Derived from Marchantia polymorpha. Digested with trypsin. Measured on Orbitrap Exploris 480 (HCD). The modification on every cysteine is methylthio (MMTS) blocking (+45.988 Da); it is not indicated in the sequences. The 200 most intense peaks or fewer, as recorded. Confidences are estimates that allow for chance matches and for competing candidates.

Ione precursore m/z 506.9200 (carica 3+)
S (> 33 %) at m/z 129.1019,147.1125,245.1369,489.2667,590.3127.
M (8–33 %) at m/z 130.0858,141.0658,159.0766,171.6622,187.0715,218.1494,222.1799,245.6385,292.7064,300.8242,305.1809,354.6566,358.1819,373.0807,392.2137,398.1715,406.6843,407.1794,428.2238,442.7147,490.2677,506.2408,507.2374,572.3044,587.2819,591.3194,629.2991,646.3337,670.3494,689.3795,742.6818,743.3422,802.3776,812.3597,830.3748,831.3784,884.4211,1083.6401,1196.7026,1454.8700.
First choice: SNRPSSNSVTPSSAK - almost certain
Calculated mass: 1517.7434 Da | Error: -3.4 ppm | Explained intensity: 75% | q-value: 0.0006 | Source protein: Uncharacterized protein (AXG93_3817s1060, A0A176W0E5) | Neutral mass: 1517.738 Da | Residues the ladder does not order: S1-R3, P4-S6
Ions assigned: 129.1019 y1-18, 130.0858 y1-17, 141.0658 internal-SA-18, 147.1125 y1, 159.0766 internal-SA, 218.1494 y2, 245.1369 y5(2+), 245.6385 y5(2+)+i, 305.1809 y3, 358.1819 b3, 392.2137 y4, 406.6843 b8-18(2+), 407.1794 b8-17(2+), 428.2238 internal-RPSS, 489.2667 y5, 490.2677 y5+i, 572.3044 y6-18, 590.3127 y6, 591.3194 y6+i, 629.2991 b6, 689.3795 y7, 743.3422 b7, 802.3776 a8, 812.3597 b8-18, 830.3748 b8, 831.3784 b8+i